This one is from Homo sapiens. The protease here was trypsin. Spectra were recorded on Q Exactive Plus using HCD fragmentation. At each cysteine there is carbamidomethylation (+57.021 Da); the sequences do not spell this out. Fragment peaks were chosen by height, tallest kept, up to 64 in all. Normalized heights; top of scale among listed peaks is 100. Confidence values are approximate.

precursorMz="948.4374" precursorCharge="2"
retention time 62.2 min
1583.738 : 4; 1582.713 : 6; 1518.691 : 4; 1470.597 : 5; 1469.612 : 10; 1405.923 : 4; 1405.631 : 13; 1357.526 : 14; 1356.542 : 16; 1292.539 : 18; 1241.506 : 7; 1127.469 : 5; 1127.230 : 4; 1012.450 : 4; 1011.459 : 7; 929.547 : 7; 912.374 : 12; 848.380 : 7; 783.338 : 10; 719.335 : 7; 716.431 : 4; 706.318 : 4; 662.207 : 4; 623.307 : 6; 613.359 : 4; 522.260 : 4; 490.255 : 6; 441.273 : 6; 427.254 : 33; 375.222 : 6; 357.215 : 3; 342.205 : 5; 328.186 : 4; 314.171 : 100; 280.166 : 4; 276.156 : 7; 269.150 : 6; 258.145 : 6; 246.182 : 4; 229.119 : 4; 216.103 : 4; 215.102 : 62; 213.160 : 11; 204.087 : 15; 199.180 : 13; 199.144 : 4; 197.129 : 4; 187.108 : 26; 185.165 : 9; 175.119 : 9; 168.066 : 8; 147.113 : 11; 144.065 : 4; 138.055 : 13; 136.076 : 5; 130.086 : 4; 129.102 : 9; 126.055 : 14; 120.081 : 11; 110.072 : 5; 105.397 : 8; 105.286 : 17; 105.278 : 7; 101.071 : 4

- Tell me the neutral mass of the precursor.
  In daltons, 1894.860, from (m/z − 1.00728) × 2.

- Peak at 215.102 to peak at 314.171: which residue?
  Spacing 99.069 -> valine (V), residue mass 99.068.

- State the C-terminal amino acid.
  It is lysine (K).

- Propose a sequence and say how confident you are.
  - DVVLIDDDVECTM[Oxidation]VEK - 99%

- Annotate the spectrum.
  314.171 b3 | 215.102 b2 | 427.254 b4 | 187.108 a2 | 1292.539 y11-CH4SO | 1356.542 y11 | 912.374 y7 | 213.160 internal VL | 147.113 y1 | 783.338 y6 | 1469.612 y12 | 129.102 y1-H2O | 185.165 internal VL-CO | 1241.506 y10 | 276.156 y2 | 848.380 y7-CH4SO | 719.335 y6-CH4SO | 1011.459 y8 | 258.145 y2-H2O | 375.222 y3 | 623.307 y5 | 1582.713 y13 | 441.273 internal VLID | 342.205 internal LID | 229.119 internal ID | 1518.691 y13-CH4SO | 522.260 y4 | 199.144 internal VV | 130.086 y1-NH3 | 357.215 y3-H2O

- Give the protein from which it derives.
  Protein kinase C delta type (PRKCD, Q05655), residues 383 to 398.

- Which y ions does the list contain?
  y1, y2, y3, y4, y5, y6, y7, y8, y10, y11, y12 and y13.